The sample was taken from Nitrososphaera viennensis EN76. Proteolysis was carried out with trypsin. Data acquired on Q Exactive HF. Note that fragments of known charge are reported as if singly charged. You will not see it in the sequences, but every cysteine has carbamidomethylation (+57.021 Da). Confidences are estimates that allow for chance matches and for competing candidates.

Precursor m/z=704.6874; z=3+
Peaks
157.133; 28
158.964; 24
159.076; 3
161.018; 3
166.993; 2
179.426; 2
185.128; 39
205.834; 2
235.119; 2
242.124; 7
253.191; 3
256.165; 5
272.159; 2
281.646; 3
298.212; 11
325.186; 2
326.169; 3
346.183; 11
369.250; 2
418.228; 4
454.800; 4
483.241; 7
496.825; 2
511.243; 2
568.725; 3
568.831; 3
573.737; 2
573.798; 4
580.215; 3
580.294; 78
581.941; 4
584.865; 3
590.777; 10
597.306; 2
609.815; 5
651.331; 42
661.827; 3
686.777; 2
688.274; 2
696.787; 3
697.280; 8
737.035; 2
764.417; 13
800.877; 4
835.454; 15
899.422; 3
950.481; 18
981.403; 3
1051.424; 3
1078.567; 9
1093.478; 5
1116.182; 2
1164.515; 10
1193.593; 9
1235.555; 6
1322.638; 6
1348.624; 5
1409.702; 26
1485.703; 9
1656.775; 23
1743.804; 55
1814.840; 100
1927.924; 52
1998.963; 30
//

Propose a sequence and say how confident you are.
IAIASGNYEDKDAIAPHGGGR
Reliability: very strong, 99%
Alternatives: nothing close

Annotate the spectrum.
a2 157.133 | int. AS 159.076 | b2 185.128 | int. PH 235.119 | y5²⁺ 242.124 | int. AIA 256.165 | int. IAS 272.159 | b3 298.212 | y7²⁺ 326.169 | y4 346.183 | b4 369.250 | y9²⁺ 418.228 | y5 483.241 | y6 580.294 | y12²⁺ 597.306 | y7 651.331 | y13²⁺ 661.827 | y8 764.417 | y9 835.454 | y10 950.481 | y11 1078.567 | y12 1193.593 | y13 1322.638 | b13 1348.624 | y14 1485.703 | y16 1656.775 | y17 1743.804 | y18 1814.840 | y19 1927.924 | y20 1998.963

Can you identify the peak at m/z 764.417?
m/z 764.417 is y8: the last 8 residues (IAPHGGGR), charge 1+.